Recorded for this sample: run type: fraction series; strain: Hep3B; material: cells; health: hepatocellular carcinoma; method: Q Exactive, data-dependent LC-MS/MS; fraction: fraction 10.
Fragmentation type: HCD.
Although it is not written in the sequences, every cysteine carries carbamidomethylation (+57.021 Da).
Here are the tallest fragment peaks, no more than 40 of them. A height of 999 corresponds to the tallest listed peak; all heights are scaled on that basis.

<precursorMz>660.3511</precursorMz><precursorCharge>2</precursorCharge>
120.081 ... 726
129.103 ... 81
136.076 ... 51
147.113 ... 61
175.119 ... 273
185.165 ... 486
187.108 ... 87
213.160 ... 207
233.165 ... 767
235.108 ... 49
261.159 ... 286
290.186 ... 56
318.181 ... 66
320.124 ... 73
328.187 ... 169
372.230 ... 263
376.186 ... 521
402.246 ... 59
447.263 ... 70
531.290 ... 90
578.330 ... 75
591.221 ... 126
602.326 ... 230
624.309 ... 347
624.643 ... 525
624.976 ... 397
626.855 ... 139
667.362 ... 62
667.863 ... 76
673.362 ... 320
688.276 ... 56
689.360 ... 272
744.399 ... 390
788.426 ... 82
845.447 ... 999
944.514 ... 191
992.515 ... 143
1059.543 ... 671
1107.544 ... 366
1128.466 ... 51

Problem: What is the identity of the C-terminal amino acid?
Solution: Arginine, written R.

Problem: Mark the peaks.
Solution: 175.119: y1, 402.246: y3, 531.290: y4, 602.326: y5, 673.362: y6, 744.399: y7, 845.447: y8, 944.514: y9, 1059.543: y10, 261.159: b2, 376.186: b3, 233.165: a2, 328.187: internal IDV, 120.081: immonium F

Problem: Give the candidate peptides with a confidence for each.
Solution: FIDVTAAAENIR
ID confidence: near certain, 99%
Other contenders: none found